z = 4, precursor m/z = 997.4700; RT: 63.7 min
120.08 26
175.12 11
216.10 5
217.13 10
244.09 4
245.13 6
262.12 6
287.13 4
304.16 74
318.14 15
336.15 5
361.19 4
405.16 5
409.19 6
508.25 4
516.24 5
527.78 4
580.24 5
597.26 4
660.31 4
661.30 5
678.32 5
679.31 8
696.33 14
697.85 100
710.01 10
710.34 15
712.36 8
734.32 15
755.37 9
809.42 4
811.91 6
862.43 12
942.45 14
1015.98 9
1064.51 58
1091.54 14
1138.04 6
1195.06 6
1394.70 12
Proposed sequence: STFFNVLTNSQASAENFPFC[Carbamidomethyl]TIDPNESRVPVPDER isolated at M+1, probability 85%
Modifications: carbamidomethylation on C20 | Intensity explained: 96% | Cleavages seen: 18 of 34 | Species: Homo sapiens | Neutral mass: 3985.851 Da (M+1 peak)
Fragment ions:
120.08  imm F
175.12  y1
216.10  int. TN
217.13  int. FP-CO
244.09  int. EN
245.13  int. FP
262.12  int. FN
287.13  y2-NH3
304.16  y2
318.14  b3-H2O
336.15  b3
361.19  int. FNV
405.16  int. PFC[Carbamidomethyl]
409.19  int. FFN
508.25  int. FFNV
516.24  y4
527.78  y9++
580.24  b5-NH3
597.26  b5
678.32  b6-H2O
679.31  b6-NH3
696.33  b6
697.85  y12++
710.01  y18+++
710.34  y18+++ isotope
712.36  y6
734.32  int. PFC[Carbamidomethyl]TID
755.37  y13++
809.42  b7
811.91  y14++
862.43  y15++
942.45  y16++
1015.98  y17++
1064.51  y18++
1138.04  y19++
1195.06  y20++
1394.70  y12

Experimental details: Origin (species): Homo sapiens. Digested with trypsin. Fragmentation by HCD.